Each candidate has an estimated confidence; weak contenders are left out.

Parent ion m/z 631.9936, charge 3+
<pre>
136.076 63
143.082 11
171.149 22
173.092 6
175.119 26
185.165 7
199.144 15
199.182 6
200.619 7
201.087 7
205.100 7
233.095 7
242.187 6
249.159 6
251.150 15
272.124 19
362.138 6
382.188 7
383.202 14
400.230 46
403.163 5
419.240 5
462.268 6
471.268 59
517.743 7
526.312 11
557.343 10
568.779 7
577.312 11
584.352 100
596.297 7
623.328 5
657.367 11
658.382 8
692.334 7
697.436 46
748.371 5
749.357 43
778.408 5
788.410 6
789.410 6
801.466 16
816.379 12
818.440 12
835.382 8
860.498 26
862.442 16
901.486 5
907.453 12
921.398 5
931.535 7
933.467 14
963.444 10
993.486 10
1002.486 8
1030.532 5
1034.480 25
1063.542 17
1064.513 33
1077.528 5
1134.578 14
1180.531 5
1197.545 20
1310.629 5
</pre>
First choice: IKYEDGEQAYILAPQR
Chance of being right: 99%
Modified residues: none
Theoretical neutral mass: 1892.9632 Da
Mass error: -2.2 ppm
Share of listed intensity explained: 50%
Protein match: Large ribosomal subunit protein uL2 (rplB, A1B030)
Peptide ends: one end was not made by the enzyme
Order taken from the database: I1-K2, Y3-D5, G6-E7, P14-Q15
Peaks accounted for:
- 175.119: y1
- 400.230: y3
- 200.619: y3^2
- 471.268: y4
- 584.352: y5
- 697.436: y6
- 860.498: y7
- 931.535: y8
- 623.328: y11^2
- 242.187: b2
- 835.382: b7
- 963.444: b8
- 1034.480: b9
- 517.743: b9^2
- 1197.545: b10
- 1310.629: b11
- 383.202: y3-NH3
- 136.076: imm. Y

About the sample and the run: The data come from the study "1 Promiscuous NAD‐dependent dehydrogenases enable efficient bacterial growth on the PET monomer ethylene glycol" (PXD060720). The sample was taken from Paracoccus denitrificans SD1. Digestion protease: trypsin. Data were collected with HCD fragmentation on Orbitrap Exploris 480.